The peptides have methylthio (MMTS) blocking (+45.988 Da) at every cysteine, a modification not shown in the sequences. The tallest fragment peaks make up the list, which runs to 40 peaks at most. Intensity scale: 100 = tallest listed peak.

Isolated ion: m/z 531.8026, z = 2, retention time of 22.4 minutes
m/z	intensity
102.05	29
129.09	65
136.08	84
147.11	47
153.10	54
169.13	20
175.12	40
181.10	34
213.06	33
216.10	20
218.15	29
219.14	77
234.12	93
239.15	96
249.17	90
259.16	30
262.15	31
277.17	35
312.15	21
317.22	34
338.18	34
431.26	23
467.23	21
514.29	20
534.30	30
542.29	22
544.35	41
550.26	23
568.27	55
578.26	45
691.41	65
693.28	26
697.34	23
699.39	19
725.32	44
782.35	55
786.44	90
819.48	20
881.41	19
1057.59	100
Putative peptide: [Delta:H(2)C(2)]-LHSAVPDVAK [60%]
Neutral mass: 1061.591 Da
Fragment ions:
249.17 → a2
786.44 → y8
147.11 → y1
277.17 → b2
317.22 → y3
534.30 → b5
218.15 → y2
312.15 → int VPD

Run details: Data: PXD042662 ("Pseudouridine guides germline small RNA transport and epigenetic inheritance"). Taxonomy: Arabidopsis thaliana. The enzyme used for digestion was trypsin. Run on Orbitrap Exploris 480.